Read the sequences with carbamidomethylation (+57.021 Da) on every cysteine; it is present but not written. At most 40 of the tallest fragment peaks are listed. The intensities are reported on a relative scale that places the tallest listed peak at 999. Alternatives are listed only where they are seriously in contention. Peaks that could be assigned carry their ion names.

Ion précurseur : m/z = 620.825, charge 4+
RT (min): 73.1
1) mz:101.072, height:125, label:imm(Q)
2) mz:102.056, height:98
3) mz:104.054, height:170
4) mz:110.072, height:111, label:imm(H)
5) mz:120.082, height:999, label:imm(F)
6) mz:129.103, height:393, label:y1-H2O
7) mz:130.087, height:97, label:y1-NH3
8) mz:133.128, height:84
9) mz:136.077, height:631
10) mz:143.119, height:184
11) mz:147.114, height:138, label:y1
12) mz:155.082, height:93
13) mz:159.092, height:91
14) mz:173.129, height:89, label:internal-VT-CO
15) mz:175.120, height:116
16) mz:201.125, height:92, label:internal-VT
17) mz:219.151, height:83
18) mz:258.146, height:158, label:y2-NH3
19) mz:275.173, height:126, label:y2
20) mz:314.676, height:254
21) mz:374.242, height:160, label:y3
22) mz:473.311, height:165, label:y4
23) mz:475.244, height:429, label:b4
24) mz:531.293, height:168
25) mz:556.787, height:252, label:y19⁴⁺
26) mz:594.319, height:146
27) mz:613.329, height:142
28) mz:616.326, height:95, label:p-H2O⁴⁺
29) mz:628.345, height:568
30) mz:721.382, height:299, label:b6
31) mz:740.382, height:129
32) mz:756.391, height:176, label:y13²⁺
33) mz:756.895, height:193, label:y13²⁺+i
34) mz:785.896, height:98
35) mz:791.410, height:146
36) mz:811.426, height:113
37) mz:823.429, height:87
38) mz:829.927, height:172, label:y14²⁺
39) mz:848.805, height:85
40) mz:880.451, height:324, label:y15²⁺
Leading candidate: (carb)-RGFAFVTFDDHDTVDKIVVQK (0.90)
Elemental formula: C112H170N30O34 | Calculated mass: 2479.2496 Da | Explained intensity: 57% | Protein: Heterogeneous nuclear ribonucleoprotein A3 (HNRNPA3, P51991) | Residues: 167-187 | Neutral mass: 2479.271 Da | Order not fixed by the main ion series: R1-G2, F3-A4, F5-V6, D9-I17

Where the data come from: The sample material stems from Homo sapiens. The sample: extract: whole proteome; method: triplex SILAC (light/medium/heavy), basic reversed-phase fractionation, Q Exactive; silac mix: light DMSO, medium lenalidomide 1 uM, heavy lenalidomide 10 uM; fraction: 16. Proteins were subjected to digestion with trypsin. Precursors were fragmented using HCD.